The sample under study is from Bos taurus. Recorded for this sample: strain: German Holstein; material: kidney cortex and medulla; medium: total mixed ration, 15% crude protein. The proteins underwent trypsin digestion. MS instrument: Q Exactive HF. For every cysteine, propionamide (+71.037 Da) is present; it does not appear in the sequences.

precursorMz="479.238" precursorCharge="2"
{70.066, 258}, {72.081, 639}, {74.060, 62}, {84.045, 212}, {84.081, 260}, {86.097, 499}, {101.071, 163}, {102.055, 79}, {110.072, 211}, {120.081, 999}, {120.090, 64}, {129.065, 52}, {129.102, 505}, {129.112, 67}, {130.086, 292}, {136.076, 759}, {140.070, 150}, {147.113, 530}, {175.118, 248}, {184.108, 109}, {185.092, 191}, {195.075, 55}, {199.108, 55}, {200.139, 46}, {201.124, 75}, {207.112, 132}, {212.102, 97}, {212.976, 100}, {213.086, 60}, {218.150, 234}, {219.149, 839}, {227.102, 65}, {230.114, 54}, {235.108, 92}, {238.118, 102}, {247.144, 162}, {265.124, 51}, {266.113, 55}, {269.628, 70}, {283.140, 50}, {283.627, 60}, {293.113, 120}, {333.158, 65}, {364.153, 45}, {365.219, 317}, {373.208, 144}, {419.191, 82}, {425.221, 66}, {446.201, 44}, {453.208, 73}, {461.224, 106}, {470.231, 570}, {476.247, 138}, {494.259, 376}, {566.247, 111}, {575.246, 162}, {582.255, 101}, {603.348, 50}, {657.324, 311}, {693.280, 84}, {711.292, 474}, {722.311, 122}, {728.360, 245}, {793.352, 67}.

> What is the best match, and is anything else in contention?
QTAYEFAK
Confidence in the match: near certain
Close rivals: none

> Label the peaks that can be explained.
m/z 120.081: F immonium
m/z 136.076: Y immonium
m/z 470.231: precursor-H2O++
m/z 147.113: y1
m/z 129.102: y1-H2O
m/z 494.259: y4
m/z 365.219: y3
m/z 657.324: y5
m/z 130.086: y1-NH3
m/z 84.081: K-NH3 immonium
m/z 728.360: y6
m/z 218.150: y2
m/z 84.045: E-H2O immonium
m/z 101.071: a1
m/z 575.246: b5-H2O
m/z 476.247: y4-H2O
m/z 207.112: AY-CO internal
m/z 722.311: b6-H2O
m/z 293.113: YE internal
m/z 212.102: b2-H2O
m/z 235.108: AY internal
m/z 102.055: E immonium
m/z 201.124: y2-NH3
m/z 793.352: b7-H2O
m/z 74.060: T immonium
m/z 213.086: b2-NH3
m/z 230.114: b2
m/z 283.140: b3-H2O
m/z 200.139: y2-H2O
m/z 446.201: b4-H2O

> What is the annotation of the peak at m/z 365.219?
mz=365.219; ion=y3; description=the last 3 residues (FAK), charge 1+

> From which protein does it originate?
Estradiol 17-beta-dehydrogenase 11 (HSD17B11, Q2KIS5), residues 67 to 74; the same sequence is also encoded elsewhere (other genes: 1).